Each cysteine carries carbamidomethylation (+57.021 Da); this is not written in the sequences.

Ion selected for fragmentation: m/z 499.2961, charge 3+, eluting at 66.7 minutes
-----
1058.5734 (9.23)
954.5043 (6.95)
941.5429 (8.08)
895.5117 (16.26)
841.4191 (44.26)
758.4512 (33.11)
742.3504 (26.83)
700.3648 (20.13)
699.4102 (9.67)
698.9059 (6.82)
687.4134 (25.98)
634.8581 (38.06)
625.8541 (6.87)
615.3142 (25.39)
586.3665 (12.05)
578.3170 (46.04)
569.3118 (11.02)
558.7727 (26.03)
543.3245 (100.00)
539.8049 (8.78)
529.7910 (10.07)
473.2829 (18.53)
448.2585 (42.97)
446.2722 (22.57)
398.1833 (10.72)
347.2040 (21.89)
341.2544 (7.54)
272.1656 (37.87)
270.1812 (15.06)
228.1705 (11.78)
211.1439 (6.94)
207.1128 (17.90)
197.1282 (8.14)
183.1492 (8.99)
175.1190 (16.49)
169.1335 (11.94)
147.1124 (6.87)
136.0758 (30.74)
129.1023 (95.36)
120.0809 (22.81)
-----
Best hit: VKLPYHATLGIQR (high, 99%)
PTMs: none
Elemental formula: C69H114N20O17
Calculated monoisotopic mass: 1494.8671 Da
Precursor mass error: -0.4 ppm
Matched intensity: 41%
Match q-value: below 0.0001
Precursor neutral mass: 1494.866 Da
Order taken from the database: G10-Q12
Identified fragments: 136.0758 imm(Y), 175.1190 y1, 211.1439 b2-NH3, 228.1705 b2, 341.2544 b3, 398.1833 int(PYH), 448.2585 y8^2, 473.2829 y4, 529.7910 y9^2, 569.3118 y10-H2O^2, 578.3170 y10^2, 586.3665 y5, 625.8541 y11-H2O^2, 634.8581 y11^2, 687.4134 y6, 698.9059 y12^2, 699.4102 y12^2 13C, 758.4512 y7, 895.5117 y8, 1058.5734 y9

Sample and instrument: Sample conditions: organism: human gut microbiota; material: fecal microbes (stool). Protein digestion was performed with trypsin. Run on Orbitrap Fusion, fragmented with HCD.